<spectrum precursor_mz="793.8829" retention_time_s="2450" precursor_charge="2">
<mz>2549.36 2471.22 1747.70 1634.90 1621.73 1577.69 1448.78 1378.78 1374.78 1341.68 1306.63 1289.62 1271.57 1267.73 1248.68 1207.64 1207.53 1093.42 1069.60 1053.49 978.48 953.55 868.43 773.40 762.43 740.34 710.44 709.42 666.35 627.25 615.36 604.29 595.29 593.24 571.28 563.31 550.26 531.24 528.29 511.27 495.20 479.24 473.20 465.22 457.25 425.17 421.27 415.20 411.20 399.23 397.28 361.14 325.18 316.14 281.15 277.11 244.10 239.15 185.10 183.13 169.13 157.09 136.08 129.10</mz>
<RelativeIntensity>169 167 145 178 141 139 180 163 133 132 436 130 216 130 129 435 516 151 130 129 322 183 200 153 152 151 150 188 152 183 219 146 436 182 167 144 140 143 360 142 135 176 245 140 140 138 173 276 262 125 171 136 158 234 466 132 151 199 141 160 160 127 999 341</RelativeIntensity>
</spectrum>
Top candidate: IPSMVSFTDNDVYV
ID confidence: 90%
Mass error: +11.2 ppm; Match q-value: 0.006; Protein match: Heat shock 70 kDa protein 13 (HSPA13, P48723); Organism: Homo sapiens; Neutral mass: 1585.751 Da; Order taken from the database: I1-S3, M4-V5, S6-D9, N10-D11, Y13-V14
Marked peaks: 136.08 is imm. Y; 1207.53 is b11; 281.15 is y2; 1306.63 is b12; 528.29 is b5; 978.48 is b9; 411.20 is b4-H2O; 316.14 is internal PSM; 1271.57 is y11-H2O; 465.22 is internal MVSF; 1289.62 is y11

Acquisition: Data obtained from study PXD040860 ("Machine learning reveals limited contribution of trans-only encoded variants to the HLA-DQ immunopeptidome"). Species: Homo sapiens. Recorded for this sample: run type: fraction series; strain: IHW09043; material: HLA-homozygous B lymphoblastoid cells; medium: RPMI with 15% fetal bovine serum and sodium pyruvate; extract: HLA-DQ-bound peptides (SPVL3 antibody affinity eluate); fraction: RP-HPLC fraction 25. The peptides were measured without protease digestion. Measured on TripleTOF 5600.